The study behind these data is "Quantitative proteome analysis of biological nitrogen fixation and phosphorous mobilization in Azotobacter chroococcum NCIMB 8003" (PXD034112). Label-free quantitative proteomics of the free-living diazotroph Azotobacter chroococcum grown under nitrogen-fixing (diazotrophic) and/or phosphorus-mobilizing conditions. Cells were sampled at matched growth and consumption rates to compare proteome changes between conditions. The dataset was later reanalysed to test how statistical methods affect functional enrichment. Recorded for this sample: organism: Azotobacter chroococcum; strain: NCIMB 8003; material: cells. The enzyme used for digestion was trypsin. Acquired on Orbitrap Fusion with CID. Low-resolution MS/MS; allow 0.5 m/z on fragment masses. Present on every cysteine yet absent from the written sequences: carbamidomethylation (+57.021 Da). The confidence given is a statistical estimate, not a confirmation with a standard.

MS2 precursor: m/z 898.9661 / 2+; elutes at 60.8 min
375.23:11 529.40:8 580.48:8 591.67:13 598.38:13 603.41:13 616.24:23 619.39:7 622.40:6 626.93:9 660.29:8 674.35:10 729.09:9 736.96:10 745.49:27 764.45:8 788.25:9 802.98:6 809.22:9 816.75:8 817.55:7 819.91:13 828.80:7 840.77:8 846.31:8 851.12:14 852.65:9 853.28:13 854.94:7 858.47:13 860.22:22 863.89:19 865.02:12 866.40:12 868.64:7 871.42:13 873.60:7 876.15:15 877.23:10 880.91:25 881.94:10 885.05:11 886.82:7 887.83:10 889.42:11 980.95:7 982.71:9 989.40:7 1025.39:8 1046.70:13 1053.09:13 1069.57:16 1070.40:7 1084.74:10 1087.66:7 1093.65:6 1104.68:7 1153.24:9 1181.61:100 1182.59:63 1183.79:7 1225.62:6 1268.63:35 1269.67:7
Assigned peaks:
y3: 375.23
b5: 529.40
y5: 603.41
b6: 616.24
y6: 674.35
y7: 745.49
y15++: 819.91
y8: 858.47
y11: 1181.61
y11 M+1: 1182.59
y12: 1268.63
y12 M+1: 1269.67
Best hit: SALEQSPPELAADIAER [99%]
Modified residues: none
Formula: C76H125N21O29
Theoretical neutral mass: 1795.8952 Da
Share of listed intensity explained: 38%
Cleavages seen: 8 of 16
Observed mass: 1795.918 Da
Residues whose order the peaks leave open: S1-A2, L3-Q5, P7-E9, D13-I14, A15-R17